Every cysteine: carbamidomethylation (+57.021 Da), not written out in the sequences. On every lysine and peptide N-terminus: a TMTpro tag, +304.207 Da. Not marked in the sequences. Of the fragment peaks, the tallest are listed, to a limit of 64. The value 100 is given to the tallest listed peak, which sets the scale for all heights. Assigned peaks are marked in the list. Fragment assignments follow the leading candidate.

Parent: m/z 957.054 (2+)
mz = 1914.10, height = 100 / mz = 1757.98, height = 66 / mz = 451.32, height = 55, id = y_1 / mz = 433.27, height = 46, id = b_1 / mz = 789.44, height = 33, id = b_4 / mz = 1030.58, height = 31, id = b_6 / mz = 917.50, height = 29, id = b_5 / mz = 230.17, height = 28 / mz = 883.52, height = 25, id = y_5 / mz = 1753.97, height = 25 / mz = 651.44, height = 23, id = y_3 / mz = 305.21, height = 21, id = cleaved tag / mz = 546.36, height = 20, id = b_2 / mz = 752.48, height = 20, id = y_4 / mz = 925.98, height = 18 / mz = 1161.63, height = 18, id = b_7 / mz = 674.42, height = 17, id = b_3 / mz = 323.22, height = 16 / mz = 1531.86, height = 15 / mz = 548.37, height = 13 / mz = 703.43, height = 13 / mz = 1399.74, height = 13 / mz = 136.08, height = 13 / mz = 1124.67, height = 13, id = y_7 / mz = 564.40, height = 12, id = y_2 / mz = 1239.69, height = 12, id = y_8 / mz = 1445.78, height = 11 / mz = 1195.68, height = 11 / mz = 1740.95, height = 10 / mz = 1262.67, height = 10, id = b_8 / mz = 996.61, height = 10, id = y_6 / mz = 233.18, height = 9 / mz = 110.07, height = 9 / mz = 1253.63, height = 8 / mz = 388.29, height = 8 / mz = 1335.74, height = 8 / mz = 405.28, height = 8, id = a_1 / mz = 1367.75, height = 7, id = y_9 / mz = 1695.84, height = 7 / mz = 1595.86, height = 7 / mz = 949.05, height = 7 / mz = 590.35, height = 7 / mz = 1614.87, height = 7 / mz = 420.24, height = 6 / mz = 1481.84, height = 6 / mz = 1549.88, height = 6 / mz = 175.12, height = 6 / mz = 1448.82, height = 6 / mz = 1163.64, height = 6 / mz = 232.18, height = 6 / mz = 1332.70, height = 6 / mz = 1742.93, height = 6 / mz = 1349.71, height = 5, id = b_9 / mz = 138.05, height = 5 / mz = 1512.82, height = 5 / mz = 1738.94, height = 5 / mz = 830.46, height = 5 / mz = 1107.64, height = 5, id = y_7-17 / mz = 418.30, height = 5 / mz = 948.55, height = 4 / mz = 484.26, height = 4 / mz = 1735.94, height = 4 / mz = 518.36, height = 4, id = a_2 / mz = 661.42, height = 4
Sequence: QIQDQLMTSIK
Estimated probability: 0.99
Share of listed intensity explained: 45%
Backbone bonds with an ion: 10 of 10

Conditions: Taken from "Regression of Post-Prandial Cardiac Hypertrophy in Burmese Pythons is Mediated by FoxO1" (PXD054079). Material from Python bivittatus was analysed. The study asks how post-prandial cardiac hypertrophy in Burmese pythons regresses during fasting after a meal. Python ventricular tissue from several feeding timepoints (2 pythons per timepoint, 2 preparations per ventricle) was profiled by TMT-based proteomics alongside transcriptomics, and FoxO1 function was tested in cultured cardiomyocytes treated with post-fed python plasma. Sample conditions: material: heart ventricle tissue; mixed: pooled feeding timepoints (TMT multiplex). Protein digestion was performed with trypsin. Instrument | Q Exactive HF-X. Where isotope peaks gave a fragment's charge, it was converted to its singly charged m/z.